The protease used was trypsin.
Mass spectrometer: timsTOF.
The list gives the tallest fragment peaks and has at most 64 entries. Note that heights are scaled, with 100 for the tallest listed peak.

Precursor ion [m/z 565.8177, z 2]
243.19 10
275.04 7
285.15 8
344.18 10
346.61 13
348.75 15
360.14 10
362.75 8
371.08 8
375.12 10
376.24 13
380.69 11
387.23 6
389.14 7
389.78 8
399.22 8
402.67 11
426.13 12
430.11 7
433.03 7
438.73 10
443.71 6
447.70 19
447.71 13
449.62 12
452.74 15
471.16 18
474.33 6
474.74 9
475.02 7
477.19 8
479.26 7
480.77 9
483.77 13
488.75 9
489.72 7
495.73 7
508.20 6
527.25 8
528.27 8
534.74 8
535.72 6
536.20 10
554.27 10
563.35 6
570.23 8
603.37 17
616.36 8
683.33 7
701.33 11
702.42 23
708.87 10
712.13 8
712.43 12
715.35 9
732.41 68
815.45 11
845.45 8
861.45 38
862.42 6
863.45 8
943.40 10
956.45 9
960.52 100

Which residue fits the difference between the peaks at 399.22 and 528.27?
The gap is 129.05, which matches glutamate (E), residue mass 129.04.

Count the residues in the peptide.
It has 10 residues.

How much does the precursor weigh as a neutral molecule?
It comes to 1129.621 Da, via (m/z − 1.00728) × 2.

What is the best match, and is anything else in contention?
  AVVEEETLLK, probability 99%

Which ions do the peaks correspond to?
internal ETL 344.18; internal EET 360.14; b4 399.22; y4 474.33; y8^2 480.77; b5 528.27; y5 603.37; y6 732.41; y7 861.45; y8 960.52

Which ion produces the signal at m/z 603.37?
For m/z 603.37, the assignment is y5: the last 5 residues (ETLLK), charge 1+.

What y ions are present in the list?
y4, y5, y6, y7 and y8.

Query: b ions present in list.
b4 and b5.